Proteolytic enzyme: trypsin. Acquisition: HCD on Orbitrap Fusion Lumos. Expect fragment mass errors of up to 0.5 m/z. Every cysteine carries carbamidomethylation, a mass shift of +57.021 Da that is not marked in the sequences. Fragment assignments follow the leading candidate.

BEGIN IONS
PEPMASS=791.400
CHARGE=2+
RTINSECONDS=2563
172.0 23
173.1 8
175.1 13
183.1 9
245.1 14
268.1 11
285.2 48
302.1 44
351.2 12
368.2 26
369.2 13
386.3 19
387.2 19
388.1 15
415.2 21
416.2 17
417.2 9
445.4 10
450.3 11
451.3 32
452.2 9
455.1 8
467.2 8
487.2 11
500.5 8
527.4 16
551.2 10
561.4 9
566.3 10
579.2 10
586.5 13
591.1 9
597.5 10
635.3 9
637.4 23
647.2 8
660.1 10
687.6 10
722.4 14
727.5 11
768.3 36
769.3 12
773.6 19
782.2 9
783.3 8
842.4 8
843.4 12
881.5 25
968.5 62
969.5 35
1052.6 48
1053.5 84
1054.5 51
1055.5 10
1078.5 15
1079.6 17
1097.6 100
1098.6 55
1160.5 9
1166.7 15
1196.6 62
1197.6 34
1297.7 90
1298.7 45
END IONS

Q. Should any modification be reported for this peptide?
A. Modifications to report: none.

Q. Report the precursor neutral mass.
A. Subtract 1.00728 from the m/z and multiply the result by 2: 1580.785 Da.

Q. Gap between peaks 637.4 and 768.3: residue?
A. A residue mass of 131.0, that of methionine (M), matches the observed gap of 130.9.

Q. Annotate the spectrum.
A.
1097.6  y9
1297.7  y11
1196.6  y10
968.5  y8
1098.6  y9 13C
285.2  b3
1298.7  y11 13C
768.3  y6
969.5  y8 13C
1197.6  y10 13C
451.3  y3
368.2  b4-H2O
881.5  y7
172.0  b2
637.4  y5
386.3  b4
1079.6  y9-H2O
175.1  y1
769.3  y6 13C
268.1  b3-NH3
566.3  y4
452.2  y3 13C

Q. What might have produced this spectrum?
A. NGLTVESIMADYLR
Match confidence: 99%

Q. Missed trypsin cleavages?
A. Missed sites: 0.